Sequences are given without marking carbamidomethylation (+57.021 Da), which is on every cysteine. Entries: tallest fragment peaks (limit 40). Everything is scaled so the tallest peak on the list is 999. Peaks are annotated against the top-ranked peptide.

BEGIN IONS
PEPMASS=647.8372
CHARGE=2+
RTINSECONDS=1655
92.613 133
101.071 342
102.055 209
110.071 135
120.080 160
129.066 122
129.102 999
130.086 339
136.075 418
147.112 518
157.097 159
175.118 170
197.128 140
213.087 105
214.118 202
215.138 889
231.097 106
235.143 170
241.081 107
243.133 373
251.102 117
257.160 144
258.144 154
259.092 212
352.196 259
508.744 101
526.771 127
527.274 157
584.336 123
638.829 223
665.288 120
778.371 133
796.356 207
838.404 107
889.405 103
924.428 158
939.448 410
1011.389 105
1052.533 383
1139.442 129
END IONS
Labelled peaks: 147.112 [y1] | 838.404 [y6] | 939.448 [y7] | 1052.533 [y8] | 526.771 [y8^2] | 243.133 [b2] | 129.102 [y1-18] | 130.086 [y1-17] | 257.160 [y2-18] | 258.144 [y2-17] | 102.055 [a1] | 215.138 [a2] | 638.829 [prec-18^2] | 101.071 [imm Q] | 136.075 [imm Y] | 527.274 [y8^2 isotope]
Possible sequences:
#1 EIITDREYQK | highly likely, 90%
Chemical formula: C56H91N15O20
Monoisotopic mass: 1293.6565 Da
Error: +2.6 ppm
Matched intensity: 63%
Bonds covered: 4 of 9
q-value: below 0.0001
Protein's organism: Sparus aurata

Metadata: Organism(s): Sparus aurata. The protein sample was treated with trypsin for digestion. Data acquired on Q Exactive.